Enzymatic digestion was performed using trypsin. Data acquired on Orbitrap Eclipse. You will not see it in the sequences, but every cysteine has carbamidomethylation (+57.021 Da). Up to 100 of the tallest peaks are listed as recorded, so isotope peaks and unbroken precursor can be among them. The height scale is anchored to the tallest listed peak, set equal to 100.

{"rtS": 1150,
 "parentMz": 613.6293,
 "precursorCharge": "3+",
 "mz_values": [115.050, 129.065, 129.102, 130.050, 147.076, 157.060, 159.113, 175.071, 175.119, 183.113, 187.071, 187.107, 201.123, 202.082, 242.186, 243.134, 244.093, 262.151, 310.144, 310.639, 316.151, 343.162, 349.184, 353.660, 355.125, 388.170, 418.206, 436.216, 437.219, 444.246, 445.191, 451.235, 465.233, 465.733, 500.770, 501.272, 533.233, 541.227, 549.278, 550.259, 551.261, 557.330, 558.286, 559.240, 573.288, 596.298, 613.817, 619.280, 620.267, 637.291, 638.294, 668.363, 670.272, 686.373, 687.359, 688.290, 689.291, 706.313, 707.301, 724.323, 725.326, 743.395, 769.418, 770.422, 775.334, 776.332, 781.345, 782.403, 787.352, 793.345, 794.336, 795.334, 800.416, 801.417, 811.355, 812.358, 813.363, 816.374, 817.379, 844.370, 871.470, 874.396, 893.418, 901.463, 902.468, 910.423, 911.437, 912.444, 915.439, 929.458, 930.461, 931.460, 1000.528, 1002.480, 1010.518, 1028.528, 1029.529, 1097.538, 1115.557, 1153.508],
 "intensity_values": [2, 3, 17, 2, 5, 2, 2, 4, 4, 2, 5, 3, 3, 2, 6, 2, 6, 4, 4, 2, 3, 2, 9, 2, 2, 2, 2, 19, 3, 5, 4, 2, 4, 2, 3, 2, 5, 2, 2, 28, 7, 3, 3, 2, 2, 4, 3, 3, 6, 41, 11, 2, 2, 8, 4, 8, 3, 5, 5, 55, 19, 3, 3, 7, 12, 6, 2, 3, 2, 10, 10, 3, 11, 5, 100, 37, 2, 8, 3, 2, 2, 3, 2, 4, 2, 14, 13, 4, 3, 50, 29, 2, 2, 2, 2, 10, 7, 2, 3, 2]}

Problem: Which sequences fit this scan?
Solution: {"LKSDLEGGEVSSSNSSSR": "90%", "KLSDLEGGEVSSSNSSSR": "5%"}
Two adjacent residues could be the other way round.

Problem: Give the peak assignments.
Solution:
ion	m/z
int GG	115.05
int SS-CO	147.08
int SS-H2O	157.06
int VS-CO	159.11
int SS	175.07
y1	175.12
int EG	187.07
int VS	187.11
int SN	202.08
b2	242.19
int LE	243.13
int EGG	244.09
y2	262.15
y6-H2O 2+	310.14
y6-NH3 2+	310.64
int SDL	316.15
int GGEV	343.16
y3	349.18
y7-H2O 2+	353.66
y4-H2O	418.21
y4	436.22
y4 isotope	437.22
b4	444.25
int SDLE	445.19
b9 2+	465.23
b9 2+ isotope	465.73
y5-NH3	533.23
b11-H2O 2+	549.28
y5	550.26
y5 isotope	551.26
b5	557.33
b11 2+	558.29
y6-H2O	619.28
y6-NH3	620.27
y6	637.29
y6 isotope	638.29
b6-H2O	668.36
b6	686.37
y7-H2O	706.31
y7-NH3	707.30
y7	724.32
y7 isotope	725.33
b7	743.40
b8-H2O	782.40
y8-H2O	793.35
y8-NH3	794.34
y8-NH3 isotope	795.33
b8	800.42
b8 isotope	801.42
y8	811.36
y8 isotope	812.36
y8 2nd isotope	813.36
a9	901.46
a9 isotope	902.47
y9	910.42
b9	929.46
b9 isotope	930.46
b9 2nd isotope	931.46
a10	1000.53
b10-H2O	1010.52
b10	1028.53
b10 isotope	1029.53
b11	1115.56
y12	1153.51

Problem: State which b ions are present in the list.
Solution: b2, b4, b5, b6, b7, b8, b9, b10 and b11.

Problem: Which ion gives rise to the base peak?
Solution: For m/z 811.355, the assignment is y8: the last 8 residues (SSSNSSSR), charge 1+.

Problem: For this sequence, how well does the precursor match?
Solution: The error is +0.4 ppm relative to the theoretical m/z of 613.6291.

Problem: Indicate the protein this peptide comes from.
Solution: ATP-dependent zinc metalloprotease FTSH 7 (KIW84_011674, A0A9D5BFK3, Pisum sativum), residues 210 to 227.